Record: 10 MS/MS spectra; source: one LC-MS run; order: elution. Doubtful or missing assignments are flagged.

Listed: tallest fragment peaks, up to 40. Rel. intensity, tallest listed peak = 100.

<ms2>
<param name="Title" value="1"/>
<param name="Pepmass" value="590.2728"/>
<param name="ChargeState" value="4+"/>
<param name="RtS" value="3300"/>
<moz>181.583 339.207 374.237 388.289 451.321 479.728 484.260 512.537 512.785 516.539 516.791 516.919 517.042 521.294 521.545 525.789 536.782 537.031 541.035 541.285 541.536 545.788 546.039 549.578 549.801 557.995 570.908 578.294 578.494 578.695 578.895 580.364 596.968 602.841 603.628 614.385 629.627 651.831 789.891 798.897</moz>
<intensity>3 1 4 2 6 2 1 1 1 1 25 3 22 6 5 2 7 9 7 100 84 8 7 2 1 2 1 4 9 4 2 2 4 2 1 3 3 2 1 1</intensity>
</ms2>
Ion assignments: 339.207 b3-H3PO4^2+, 451.321 y1, 479.728 b5-H3PO4^2+, 525.789 y5^2+, 602.841 y7-H3PO4^2+, 614.385 y2, 629.627 y11^3+, 651.831 y7^2+
Possible sequences:
1. (+304.21)-S(+79.97)FRNS(+79.97)HDRLS(+79.97)YK(+304.21) | 85%
Theoretical neutral mass: 2357.0617 Da
Precursor error: +0.2 ppm
Matched intensity: 6%
Measured neutral mass: 2357.062 Da

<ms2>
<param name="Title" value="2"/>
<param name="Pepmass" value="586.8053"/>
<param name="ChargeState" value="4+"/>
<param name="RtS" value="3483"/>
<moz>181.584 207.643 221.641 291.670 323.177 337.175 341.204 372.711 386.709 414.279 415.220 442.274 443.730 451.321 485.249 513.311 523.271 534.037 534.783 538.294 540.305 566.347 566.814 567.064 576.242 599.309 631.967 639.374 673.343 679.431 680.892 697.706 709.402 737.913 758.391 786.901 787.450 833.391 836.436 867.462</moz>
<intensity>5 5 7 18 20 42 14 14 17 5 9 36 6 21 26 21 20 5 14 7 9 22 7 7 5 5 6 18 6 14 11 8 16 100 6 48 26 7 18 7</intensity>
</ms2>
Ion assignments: 221.641 b1^2+, 337.175 b3^2+, 386.709 b4^2+, 414.279 a1, 415.220 b5^2+, 442.274 b1, 443.730 b6^2+, 451.321 y1, 485.249 b7-H3PO4^2+, 513.311 b2, 534.783 b8-H3PO4^2+, 540.305 y6^2+, 566.347 y2, 631.967 b14^3+, 639.374 y8^2+, 673.343 b3, 679.431 y3, 680.892 y9-H3PO4^2+, 709.402 y10-H3PO4^2+, 737.913 y11-H3PO4^2+, 758.391 y10^2+, 786.901 y11^2+, 787.450 y12-H3PO4^2+, 833.391 b12^2+, 836.436 y12^2+, 867.462 y13-H3PO4^2+
Possible sequences:
1. (+304.21)-HAC(+57.02)VGGT(+79.97)VVREDIDK(+304.21) | 99%
Theoretical neutral mass: 2343.1903 Da
Precursor error: +0.8 ppm
Matched intensity: 79%
Measured neutral mass: 2343.192 Da

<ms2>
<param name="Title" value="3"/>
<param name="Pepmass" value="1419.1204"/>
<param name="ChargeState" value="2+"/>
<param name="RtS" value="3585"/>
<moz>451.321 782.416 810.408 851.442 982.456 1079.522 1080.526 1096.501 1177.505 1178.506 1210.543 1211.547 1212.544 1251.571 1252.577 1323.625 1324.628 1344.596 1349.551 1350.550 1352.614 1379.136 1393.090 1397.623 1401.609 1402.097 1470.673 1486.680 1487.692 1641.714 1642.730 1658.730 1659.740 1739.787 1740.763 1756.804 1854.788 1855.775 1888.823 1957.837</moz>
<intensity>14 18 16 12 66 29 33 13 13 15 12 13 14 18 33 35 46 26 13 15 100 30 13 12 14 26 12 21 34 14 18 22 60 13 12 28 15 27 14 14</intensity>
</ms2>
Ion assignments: 451.321 y1, 782.416 y4, 810.408 b4, 851.442 y5-H3PO4, 982.456 b6, 1079.522 y7-H3PO4, 1080.526 y7-H3PO4 13C, 1096.501 b7, 1177.505 y7, 1178.506 y7 13C, 1210.543 b8, 1211.547 b8 13C, 1212.544 b8 13C2, 1251.571 y9-H3PO4, 1252.577 y9-H3PO4 13C, 1323.625 b9, 1324.628 b9 13C, 1349.551 y9, 1350.550 y9 13C, 1486.680 b10, 1487.692 b10 13C, 1641.714 b12-NH3, 1642.730 b12-NH3 13C, 1658.730 b12, 1659.740 b12 13C
Possible sequences:
1. (+304.21)-NNNYGDNNIYGDNNS(+79.97)C(+57.02)GNK(+304.21) with an M+2 precursor | 99%
Theoretical neutral mass: 2834.2212 Da
Matched intensity: 63%
Measured neutral mass: 2836.226 Da (M+2 peak)

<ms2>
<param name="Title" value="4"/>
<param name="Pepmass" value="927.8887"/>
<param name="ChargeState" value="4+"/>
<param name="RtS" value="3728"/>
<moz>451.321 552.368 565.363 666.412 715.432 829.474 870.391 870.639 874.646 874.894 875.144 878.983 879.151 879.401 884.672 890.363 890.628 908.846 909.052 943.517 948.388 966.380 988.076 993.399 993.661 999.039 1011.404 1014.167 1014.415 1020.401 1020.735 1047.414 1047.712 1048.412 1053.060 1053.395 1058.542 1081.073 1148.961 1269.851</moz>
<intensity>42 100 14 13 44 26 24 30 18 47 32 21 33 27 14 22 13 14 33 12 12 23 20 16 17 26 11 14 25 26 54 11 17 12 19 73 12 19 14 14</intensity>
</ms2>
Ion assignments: 451.321 y1, 552.368 y2, 715.432 y3, 829.474 y4, 943.517 y5, 1053.060 b22^3+, 1058.542 y6
Possible sequences:
1. (+304.21)-S(+79.97)THS(+79.97)HQS(+79.97)DHQNDFSLQQEDNNYTK(+304.21) | 15%
2. (+304.21)-S(+79.97)THS(+79.97)HQSDHQNDFS(+79.97)LQQEDNNYTK(+304.21) | 10%
3. (+304.21)-S(+79.97)THSHQS(+79.97)DHQNDFS(+79.97)LQQEDNNYTK(+304.21) | 10%
4. (+304.21)-S(+79.97)T(+79.97)HS(+79.97)HQSDHQNDFSLQQEDNNYTK(+304.21) | 10%
Measured neutral mass: 3707.526 Da

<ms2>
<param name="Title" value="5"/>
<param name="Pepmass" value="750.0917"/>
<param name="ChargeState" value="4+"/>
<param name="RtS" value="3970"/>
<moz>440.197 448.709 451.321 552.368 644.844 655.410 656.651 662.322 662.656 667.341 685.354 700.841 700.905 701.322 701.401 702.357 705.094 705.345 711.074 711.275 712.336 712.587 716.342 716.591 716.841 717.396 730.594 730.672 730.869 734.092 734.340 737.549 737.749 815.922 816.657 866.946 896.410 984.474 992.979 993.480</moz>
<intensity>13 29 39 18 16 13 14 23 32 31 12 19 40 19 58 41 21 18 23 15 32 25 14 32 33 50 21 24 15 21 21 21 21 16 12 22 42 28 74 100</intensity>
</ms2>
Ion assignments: 451.321 y1, 644.844 y8^2+, 655.410 y3, 667.341 b3, 702.357 y9^2+, 815.922 y11^2+, 896.410 b5
Possible sequences:
1. (+304.21)-NTM(+15.99)NDSS(+79.97)DTQVDIHMDHGFK(+304.21) with an M+1 precursor | 50%
2. (+304.21)-NTM(+15.99)NDS(+79.97)SDTQVDIHMDHGFK(+304.21) with an M+1 precursor | 20%
3. (+304.21)-NTM(+15.99)NDSSDT(+79.97)QVDIHMDHGFK(+304.21) with an M+1 precursor | 15%
Measured neutral mass: 2996.338 Da (M+1 peak)

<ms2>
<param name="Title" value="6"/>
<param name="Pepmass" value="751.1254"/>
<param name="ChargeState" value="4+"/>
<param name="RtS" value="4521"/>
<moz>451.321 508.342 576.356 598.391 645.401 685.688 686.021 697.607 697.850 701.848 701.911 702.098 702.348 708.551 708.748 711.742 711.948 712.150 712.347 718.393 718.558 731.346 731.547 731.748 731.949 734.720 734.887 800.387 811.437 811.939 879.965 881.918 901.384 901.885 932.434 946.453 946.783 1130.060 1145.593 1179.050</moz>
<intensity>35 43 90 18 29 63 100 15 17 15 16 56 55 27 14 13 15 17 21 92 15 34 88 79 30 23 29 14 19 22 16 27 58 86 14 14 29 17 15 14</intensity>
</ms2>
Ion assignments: 451.321 y1, 508.342 y2, 645.401 y3, 811.437 y12-H3PO4^2+, 811.939 y12-H3PO4^2+ 13C, 879.965 y13-H3PO4^2+, 932.434 b5
Possible sequences:
1. (+304.21)-DYDAYLVHS(+79.97)NEHDTVVLHGK(+304.21) with an M+1 precursor | 35%
2. (+304.21)-DYDAYLVHSNEHDT(+79.97)VVLHGK(+304.21) with an M+1 precursor | 30%
3. (+304.21)-DYDAY(+79.97)LVHSNEHDTVVLHGK(+304.21) with an M+1 precursor | 10%
Measured neutral mass: 3000.472 Da (M+1 peak)

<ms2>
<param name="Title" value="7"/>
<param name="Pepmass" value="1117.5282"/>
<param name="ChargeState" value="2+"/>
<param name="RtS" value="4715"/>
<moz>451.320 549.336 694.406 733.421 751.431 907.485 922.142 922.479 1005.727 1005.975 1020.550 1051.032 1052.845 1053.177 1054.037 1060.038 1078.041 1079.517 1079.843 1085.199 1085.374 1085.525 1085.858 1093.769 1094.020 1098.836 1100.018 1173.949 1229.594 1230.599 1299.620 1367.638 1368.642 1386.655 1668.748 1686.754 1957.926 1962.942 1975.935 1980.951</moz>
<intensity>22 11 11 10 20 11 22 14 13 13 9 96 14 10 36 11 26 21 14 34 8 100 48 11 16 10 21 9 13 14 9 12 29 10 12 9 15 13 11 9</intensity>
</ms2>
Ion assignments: 451.320 y1, 549.336 b2, 694.406 y3, 733.421 b4-H2O, 751.431 b4, 907.485 b6-H3PO4, 1229.594 y7, 1230.599 y7 13C
Possible sequences:
1. (+304.21)-PFTTSS(+79.97)YNEENEK(+304.21) | 70%
2. (+304.21)-PFTTS(+79.97)SYNEENEK(+304.21) | 20%
Measured neutral mass: 2233.042 Da

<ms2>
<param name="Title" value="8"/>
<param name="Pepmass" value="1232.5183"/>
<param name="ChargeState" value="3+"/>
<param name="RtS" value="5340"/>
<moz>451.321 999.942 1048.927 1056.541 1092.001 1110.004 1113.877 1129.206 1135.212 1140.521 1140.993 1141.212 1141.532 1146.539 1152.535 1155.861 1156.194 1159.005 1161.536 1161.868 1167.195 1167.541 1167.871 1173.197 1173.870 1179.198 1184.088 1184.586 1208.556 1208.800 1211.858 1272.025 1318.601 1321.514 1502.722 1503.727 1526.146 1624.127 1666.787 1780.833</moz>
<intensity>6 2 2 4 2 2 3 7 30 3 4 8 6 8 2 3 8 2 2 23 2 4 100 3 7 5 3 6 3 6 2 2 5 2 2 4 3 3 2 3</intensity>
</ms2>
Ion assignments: 451.321 y1, 1056.541 b7, 1152.535 b19-H3PO4^2+, 1318.601 b9, 1502.722 b11, 1503.727 b11 13C
Possible sequences:
1. (+304.21)-HIGNTNDM(+15.99)DAIYNGPS(+79.97)DVSHGS(+79.97)T(+79.97)WDK(+304.21) | 15%
2. (+304.21)-HIGNTNDM(+15.99)DAIYNGPSDVS(+79.97)HGS(+79.97)T(+79.97)WDK(+304.21) | 10%
3. (+304.21)-HIGNTNDM(+15.99)DAIYNGPS(+79.97)DVS(+79.97)HGS(+79.97)TWDK(+304.21) | 10%
Measured neutral mass: 3694.533 Da

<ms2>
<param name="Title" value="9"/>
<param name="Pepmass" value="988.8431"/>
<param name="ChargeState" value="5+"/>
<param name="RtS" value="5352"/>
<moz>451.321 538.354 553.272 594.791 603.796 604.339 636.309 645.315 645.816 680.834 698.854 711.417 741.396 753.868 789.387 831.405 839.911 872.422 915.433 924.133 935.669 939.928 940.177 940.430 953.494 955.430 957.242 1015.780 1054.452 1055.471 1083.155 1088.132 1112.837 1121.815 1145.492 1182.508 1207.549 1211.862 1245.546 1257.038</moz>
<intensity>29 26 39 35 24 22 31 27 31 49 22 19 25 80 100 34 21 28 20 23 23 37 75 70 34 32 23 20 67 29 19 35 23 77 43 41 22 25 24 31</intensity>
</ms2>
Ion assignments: 451.321 y1, 538.354 y2, 553.272 b7^2+, 594.791 b8-H2O^2+, 603.796 b8^2+, 604.339 b3, 645.315 b9-H2O^2+, 645.816 b9-H2O^2+ 13C, 680.834 b10-H2O^2+, 741.396 b4, 753.868 b11^2+, 789.387 b12^2+, 831.405 b13-NH3^2+, 839.911 b13^2+, 1015.780 y23^3+, 1207.549 y18-H2O^2+, 1245.546 b20-NH3^2+
Possible sequences:
1. (+304.21)-NANHSNYTTAQATTNGY(+79.97)EAIGENTFEHGTSFENC(+57.02)FHSK(+304.21) with an M+2 precursor | 40%
2. (+304.21)-NANHSNYTTAQATTN(+0.98)GYEAIGENTFEHGT(+79.97)SFENC(+57.02)FHSK(+304.21) with an M+1 precursor | 20%
3. (+304.21)-NANHSNYTTAQATTNGYEAIGENTFEHGTS(+79.97)FENC(+57.02)FHSK(+304.21) with an M+2 precursor | 10%
Measured neutral mass: 4939.179 Da (M+2 peak)

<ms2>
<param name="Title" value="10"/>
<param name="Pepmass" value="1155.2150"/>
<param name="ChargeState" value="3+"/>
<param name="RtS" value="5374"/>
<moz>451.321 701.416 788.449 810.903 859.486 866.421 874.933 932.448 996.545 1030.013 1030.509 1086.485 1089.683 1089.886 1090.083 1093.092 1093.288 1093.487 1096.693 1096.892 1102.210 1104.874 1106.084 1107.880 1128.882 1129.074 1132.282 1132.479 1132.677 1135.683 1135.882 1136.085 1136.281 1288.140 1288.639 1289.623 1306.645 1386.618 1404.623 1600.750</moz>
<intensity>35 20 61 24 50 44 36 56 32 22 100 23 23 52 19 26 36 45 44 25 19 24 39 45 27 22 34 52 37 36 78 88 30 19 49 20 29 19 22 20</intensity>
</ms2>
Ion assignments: 451.321 y1, 701.416 y3, 788.449 y4, 810.903 y11^2+, 859.486 y5, 866.421 y12-NH3^2+, 874.933 y12^2+, 932.448 y13^2+, 996.545 y6, 1030.509 y15^2+, 1288.140 y20^2+, 1288.639 y20^2+ 13C, 1306.645 b10-H3PO4, 1386.618 b10-H2O, 1404.623 b10, 1600.750 b12
Possible sequences:
1. (+304.21)-SNT(+79.97)SDVLSSEPVN(+0.98)QGFYEQHASSYK(+304.21) | 70%
Measured neutral mass: 3462.623 Da

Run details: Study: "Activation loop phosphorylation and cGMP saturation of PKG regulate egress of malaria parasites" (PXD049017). Species of origin: Plasmodium falciparum 3D7. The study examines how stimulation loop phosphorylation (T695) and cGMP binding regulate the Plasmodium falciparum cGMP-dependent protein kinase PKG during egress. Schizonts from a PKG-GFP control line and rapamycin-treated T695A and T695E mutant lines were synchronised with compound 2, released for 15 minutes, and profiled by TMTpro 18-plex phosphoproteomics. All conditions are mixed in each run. Conditions of this sample: strain: 3D7; material: schizonts; treatment: compound 2 for 2 h then washout for 15 min; extract: phosphopeptides (SMOAC TiO2 and Fe-NTA), high pH reversed-phase fraction; tmt mix: PKG-GFP control, pkg T695A and pkg T695E lines (rapamycin treated), 3 biological x 2 technical replicates; fraction: 4. The protease used was trypsin. Recorded with CID fragmentation (instrument: Orbitrap Eclipse).